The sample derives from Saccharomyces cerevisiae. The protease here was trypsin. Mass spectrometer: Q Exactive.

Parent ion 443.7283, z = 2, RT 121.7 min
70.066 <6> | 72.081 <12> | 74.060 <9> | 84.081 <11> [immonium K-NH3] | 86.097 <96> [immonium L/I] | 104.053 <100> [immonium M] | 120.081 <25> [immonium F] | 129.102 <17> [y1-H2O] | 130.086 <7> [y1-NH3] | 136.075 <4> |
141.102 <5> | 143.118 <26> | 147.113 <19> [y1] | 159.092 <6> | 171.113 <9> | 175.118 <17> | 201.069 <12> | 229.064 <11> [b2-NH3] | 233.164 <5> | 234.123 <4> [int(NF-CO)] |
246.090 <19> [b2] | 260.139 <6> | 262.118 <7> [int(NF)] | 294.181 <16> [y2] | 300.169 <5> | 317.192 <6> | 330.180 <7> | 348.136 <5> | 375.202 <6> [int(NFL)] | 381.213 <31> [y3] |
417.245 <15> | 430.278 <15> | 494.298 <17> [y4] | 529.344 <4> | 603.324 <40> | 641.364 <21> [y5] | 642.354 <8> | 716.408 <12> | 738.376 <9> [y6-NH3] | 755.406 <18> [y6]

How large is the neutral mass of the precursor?
The expression (m/z − 1.00728) × 2 evaluates to 885.442 Da.

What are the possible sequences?
MNFLSFK (0.99)

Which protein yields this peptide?
Alpha-factor-transporting ATPase (STE6, P12866), residues 1 to 7.